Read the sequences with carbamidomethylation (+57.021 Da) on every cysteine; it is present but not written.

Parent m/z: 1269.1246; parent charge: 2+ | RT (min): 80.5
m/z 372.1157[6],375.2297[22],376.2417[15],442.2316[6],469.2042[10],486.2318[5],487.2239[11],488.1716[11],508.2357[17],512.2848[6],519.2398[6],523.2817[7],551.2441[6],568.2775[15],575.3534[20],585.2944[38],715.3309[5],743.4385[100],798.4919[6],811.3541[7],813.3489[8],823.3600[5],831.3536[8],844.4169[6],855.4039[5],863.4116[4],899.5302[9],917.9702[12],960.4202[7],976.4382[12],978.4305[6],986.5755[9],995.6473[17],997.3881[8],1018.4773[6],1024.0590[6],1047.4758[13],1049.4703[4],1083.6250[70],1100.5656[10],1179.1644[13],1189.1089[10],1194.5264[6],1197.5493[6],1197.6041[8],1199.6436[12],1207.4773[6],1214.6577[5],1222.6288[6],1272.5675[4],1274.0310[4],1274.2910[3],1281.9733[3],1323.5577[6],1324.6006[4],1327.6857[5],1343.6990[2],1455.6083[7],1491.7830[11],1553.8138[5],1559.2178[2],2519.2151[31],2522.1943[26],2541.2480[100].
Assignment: SGNLNVDEFAFEMPSGVPASLLSR (0.99)
Formula: C111H173N29O37S | Calculated mass: 2536.2268 Da | Precursor error: +3.1 ppm | Cleavages seen: 12 of 23 | From protein: Efflux transporter, outer membrane factor (OMF) lipoprotein, NodT family (SAMN05444388_104360, A0A1M5MYZ2) | Residues: 265-288 | Protein's organism: Flavobacterium johnsoniae | Order taken from the database: S1-N5, D7-F9, G16-V17, P18-A19, S20-L21, L22-R24
Marked peaks:
- y7, 743.44
- y11, 1083.63
- b6, 585.29
- y3, 375.23
- y5, 575.35
- b6-NH3, 568.28
- b10, 1047.48
- b9, 976.44
- b5-NH3, 469.20
- y9, 899.53
- y10, 986.58
- b8-H2O, 811.35
- int(LNVD), 442.23
- b11, 1194.53
- y12, 1214.66
- b5, 486.23
- y13, 1343.70

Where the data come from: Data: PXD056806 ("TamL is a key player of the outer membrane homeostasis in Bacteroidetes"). Species: Flavobacterium johnsoniae. Sample details: medium: CYE medium. Peptides were produced with trypsin as the protease. Instrument for these spectra: timsTOF Pro.